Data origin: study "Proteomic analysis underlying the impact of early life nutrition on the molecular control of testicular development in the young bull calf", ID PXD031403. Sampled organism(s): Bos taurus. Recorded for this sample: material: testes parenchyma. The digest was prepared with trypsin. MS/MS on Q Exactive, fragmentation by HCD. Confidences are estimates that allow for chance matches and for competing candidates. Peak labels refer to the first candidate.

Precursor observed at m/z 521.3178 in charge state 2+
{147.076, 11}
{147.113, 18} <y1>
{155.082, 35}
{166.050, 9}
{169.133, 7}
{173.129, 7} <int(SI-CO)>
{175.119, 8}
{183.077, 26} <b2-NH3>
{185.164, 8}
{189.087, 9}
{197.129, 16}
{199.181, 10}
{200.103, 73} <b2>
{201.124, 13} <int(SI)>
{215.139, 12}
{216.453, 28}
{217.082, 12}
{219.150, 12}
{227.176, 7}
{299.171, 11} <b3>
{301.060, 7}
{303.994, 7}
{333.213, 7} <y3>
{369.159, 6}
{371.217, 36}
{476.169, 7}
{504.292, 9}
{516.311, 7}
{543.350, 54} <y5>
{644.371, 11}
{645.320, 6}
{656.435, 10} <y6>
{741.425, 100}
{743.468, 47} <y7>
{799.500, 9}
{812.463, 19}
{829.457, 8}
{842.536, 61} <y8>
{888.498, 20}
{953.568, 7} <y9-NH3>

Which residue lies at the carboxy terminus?
K, that is, lysine.

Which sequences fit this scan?
AQVSIPLSVK
Match confidence: 99%
Further peaks fit a co-eluting peptide: GPFPQELVR/2 at m/z 521.79, with b2 155.08, y1 175.12, y4 516.31, y5 644.37, y6 741.43, y7 888.50